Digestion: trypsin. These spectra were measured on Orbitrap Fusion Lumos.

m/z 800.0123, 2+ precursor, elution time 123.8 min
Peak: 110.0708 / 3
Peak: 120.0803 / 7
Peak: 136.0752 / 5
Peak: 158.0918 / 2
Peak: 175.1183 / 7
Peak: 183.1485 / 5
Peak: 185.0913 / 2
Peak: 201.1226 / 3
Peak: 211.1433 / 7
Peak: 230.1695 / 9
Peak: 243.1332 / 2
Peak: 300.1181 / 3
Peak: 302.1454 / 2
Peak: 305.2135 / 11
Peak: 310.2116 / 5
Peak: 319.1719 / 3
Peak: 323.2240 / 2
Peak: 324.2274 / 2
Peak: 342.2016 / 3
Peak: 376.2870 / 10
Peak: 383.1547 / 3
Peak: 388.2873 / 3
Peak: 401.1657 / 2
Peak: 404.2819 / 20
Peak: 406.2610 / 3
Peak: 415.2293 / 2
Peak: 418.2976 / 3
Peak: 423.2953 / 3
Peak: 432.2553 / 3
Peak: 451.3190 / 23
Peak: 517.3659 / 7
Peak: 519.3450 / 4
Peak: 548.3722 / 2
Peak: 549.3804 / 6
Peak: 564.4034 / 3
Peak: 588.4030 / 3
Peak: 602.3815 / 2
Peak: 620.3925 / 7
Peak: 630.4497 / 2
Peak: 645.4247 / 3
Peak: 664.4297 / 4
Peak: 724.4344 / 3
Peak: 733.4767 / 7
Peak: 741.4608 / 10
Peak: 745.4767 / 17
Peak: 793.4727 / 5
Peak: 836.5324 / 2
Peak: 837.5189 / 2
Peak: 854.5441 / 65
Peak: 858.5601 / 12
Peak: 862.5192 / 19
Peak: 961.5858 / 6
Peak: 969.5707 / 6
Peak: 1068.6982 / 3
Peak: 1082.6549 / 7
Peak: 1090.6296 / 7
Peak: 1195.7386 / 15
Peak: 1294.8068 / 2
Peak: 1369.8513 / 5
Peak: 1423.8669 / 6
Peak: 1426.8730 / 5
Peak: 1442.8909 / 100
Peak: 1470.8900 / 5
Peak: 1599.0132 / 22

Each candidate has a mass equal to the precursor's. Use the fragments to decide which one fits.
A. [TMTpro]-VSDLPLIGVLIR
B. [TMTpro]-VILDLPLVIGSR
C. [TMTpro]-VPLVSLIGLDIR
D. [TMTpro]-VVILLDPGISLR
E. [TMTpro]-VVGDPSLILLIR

[TMTpro]-VILDLPLVIGSR, labeled B. Looking at matched b and y ions, we get 3 for A, 14 for B, 3 for C, 3 for D and 3 for E.

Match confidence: very high, 99%
Ions assigned:
158.0918 → y1-17
175.1183 → y1
302.1454 → y3-17
305.2135 → cleaved tag
310.2116 → internal PLV
319.1719 → y3
324.2274 → internal LPL
342.2016 → internal ILD
376.2870 → a1
404.2819 → b1
415.2293 → y4-17
423.2953 → internal LPLV
432.2553 → y4
517.3659 → b2
630.4497 → b3
724.4344 → y7-17
741.4608 → y7
745.4767 → b4
836.5324 → y8-18
837.5189 → y8-17
854.5441 → y8
858.5601 → b5
969.5707 → y9
1068.6982 → b7
1082.6549 → y10
1195.7386 → y11
1599.0132 → prec